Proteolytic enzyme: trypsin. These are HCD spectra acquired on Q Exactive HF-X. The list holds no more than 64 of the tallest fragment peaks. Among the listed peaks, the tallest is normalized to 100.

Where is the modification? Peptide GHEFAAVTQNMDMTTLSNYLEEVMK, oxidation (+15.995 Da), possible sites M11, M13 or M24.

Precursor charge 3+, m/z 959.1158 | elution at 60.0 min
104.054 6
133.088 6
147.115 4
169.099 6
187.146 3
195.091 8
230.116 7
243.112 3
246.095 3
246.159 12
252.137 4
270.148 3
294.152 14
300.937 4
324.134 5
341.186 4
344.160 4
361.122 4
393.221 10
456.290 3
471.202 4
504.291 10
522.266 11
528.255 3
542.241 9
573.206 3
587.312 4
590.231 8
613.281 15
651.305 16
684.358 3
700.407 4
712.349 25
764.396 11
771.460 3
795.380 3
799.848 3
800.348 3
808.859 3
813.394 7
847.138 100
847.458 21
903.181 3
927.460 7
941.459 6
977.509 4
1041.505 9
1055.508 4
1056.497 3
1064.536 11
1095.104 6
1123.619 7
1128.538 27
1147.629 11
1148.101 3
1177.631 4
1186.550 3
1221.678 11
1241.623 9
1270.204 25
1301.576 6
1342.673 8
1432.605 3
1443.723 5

Placement on M24 fits y2 at 294.152, y5 at 651.305 and y9 at 1128.538; placement on M13 does not. The fragment evidence, y2 at 294.152, y5 at 651.305 and y9 at 1128.538, agrees with M24 but not with M11. So it is M24: GHEFAAVTQNMDMTTLSNYLEEVM(+15.99)K.

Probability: 0.99
Fragment assignments: 147.115 -> y1 | 294.152 -> y2 | 393.221 -> y3 | 522.266 -> y4 | 651.305 -> y5 | 764.396 -> y6 | 927.460 -> y7 | 1041.505 -> y8 | 1128.538 -> y9 | 1241.623 -> y10 | 1342.673 -> y11 | 1443.723 -> y12 | 195.091 -> b2 | 324.134 -> b3 | 471.202 -> b4 | 542.241 -> b5 | 613.281 -> b6 | 712.349 -> b7 | 813.394 -> b8 | 941.459 -> b9 | 1055.508 -> b10 | 528.255 -> b10(2+) | 1186.550 -> b11 | 1301.576 -> b12 | 1432.605 -> b13 | 587.312 -> y5-CH4SO | 977.509 -> y8-CH4SO | 1064.536 -> y9-CH4SO | 1177.631 -> y10-CH4SO | 808.859 -> b15-H2O(2+) | 684.358 -> a7 | 230.116 -> internal-TQ | 243.112 -> internal-QN | 246.095 -> internal-NM | 344.160 -> internal-TQN | 361.122 -> internal-NMD | 104.054 -> imm(M)